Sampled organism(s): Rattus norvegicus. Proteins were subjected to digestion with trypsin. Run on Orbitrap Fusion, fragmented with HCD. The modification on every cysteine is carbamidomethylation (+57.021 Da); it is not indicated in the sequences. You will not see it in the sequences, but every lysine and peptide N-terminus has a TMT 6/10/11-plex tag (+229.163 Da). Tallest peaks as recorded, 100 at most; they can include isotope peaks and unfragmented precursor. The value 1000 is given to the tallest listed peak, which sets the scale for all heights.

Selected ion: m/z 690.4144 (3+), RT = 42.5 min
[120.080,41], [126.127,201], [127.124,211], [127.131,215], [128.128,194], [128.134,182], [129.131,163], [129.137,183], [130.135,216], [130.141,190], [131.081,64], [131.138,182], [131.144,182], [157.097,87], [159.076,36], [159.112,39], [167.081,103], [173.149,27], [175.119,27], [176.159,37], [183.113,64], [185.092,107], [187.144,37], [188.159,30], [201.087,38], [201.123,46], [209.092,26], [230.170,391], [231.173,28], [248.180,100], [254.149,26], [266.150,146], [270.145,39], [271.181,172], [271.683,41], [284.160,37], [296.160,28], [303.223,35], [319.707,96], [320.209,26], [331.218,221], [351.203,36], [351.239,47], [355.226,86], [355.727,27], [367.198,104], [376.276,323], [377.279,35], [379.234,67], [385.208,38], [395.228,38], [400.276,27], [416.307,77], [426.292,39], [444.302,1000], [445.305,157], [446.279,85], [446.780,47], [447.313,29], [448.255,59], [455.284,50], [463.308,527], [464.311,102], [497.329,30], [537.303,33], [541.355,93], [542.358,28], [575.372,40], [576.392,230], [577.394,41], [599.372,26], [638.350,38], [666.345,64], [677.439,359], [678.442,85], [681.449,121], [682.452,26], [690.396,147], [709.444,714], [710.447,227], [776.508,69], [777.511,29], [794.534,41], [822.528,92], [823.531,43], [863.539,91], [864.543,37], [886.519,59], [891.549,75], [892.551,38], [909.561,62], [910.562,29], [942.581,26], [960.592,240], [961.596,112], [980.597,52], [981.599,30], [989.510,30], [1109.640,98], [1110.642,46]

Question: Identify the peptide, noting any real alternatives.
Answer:
#1 TLPPAISAEPSVTLSK (0.99)

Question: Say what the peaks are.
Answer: tag reporter = 126.13 | tag reporter = 127.12 | tag reporter = 127.13 | tag reporter = 128.13 | tag reporter = 128.13 | tag reporter = 129.13 | tag reporter = 129.14 | tag reporter = 130.14 | tag reporter = 130.14 | int SA-CO = 131.08 | tag reporter = 131.14 | tag reporter = 131.14 | int PS-CO = 157.10 | int SA = 159.08 | int PS-H2O = 167.08 | int IS-H2O = 183.11 | int PS = 185.09 | int AE = 201.09 | int IS = 201.12 | whole tag = 230.17 | whole tag M+1 = 231.17 | int PPA = 266.15 | int PSV = 284.16 | a1 = 303.22 | b1 = 331.22 | y1 = 376.28 | y1 M+1 = 377.28 | int LPPA = 379.23 | int PSVT = 385.21 | a2 = 416.31 | b2-H2O = 426.29 | b2 = 444.30 | b2 M+1 = 445.31 | y2-NH3 = 446.28 | y2 = 463.31 | y2 M+1 = 464.31 | int PPAISA = 537.30 | b3 = 541.36 | b3 M+1 = 542.36 | y3 = 576.39 | y3 M+1 = 577.39 | y4 = 677.44 | y4 M+1 = 678.44 | a5 = 681.45 | a5 M+1 = 682.45 | b5 = 709.44 | b5 M+1 = 710.45 | y5 = 776.51 | y5 M+1 = 777.51 | a6 = 794.53 | b6 = 822.53 | b6 M+1 = 823.53 | y6 = 863.54 | y6 M+1 = 864.54 | b7-H2O = 891.55 | b7-H2O M+1 = 892.55 | b7 = 909.56 | b7 M+1 = 910.56 | y7-H2O = 942.58 | y7 = 960.59 | y7 M+1 = 961.60 | b8 = 980.60 | b8 M+1 = 981.60 | b9 = 1109.64 | b9 M+1 = 1110.64

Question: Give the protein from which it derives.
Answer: Protein LYRIC (Mtdh, Q9Z1W6), residues 510 to 525.

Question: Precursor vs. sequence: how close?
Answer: Calculated m/z 690.4135 implies an error of +1.4 ppm.

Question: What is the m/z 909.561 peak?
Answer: Ion b7 is the peak at m/z 909.561: the first 7 residues (TLPPAIS), charge 1+.